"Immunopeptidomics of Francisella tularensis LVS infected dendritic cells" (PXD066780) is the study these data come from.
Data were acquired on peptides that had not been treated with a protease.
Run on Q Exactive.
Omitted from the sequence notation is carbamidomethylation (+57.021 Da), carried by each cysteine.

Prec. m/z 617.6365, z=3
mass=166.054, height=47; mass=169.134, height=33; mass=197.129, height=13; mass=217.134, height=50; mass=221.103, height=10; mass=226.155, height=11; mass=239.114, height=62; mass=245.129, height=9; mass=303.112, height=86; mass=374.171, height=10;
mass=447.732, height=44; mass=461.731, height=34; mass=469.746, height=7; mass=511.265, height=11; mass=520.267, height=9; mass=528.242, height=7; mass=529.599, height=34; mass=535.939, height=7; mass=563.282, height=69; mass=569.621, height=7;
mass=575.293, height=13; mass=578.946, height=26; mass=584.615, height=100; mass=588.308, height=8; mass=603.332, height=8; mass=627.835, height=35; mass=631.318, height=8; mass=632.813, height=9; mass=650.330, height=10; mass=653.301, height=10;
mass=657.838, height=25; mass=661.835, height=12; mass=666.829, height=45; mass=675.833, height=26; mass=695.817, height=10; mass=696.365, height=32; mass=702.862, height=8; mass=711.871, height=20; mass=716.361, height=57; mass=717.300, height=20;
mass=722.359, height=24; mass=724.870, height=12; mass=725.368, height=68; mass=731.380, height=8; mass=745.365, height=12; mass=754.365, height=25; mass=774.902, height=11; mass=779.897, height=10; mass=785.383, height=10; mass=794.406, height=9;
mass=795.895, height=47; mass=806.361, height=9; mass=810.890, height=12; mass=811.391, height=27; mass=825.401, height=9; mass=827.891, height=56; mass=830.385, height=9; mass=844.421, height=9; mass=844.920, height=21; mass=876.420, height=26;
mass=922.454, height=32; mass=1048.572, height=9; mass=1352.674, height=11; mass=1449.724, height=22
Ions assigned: y1 166.054, a2 169.134, b2 197.129, y2-CH4SO 239.114, y2 303.112, int PFE 374.171, b9^2 511.265, y15^3 584.615, int PFETR 631.318, y6-CH4SO 653.301, b13-H2O^2 716.361, y6 717.300, y13-CH4SO^2 722.359, b13^2 725.368, y13^2 754.365, b14^2 774.902, y14-CH4SO^2 795.895, y14^2 827.891, y7 830.385, y15-CH4SO^2 844.421, y15^2 876.420, b13 1449.724
Best match: VPFETRGPHINNSVHM[Oxidation] (confident)
Molecular formula: C80H123N25O24S
Intensity explained: 49%
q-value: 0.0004
Protein: Phosphatidylinositol-3,5-bisphosphate 3-phosphatase MTMR3 (Mtmr3, Q8K296)
Residues: 831-846
Species: Mus musculus
Residues the ladder does not order: E4-H9, N11-S13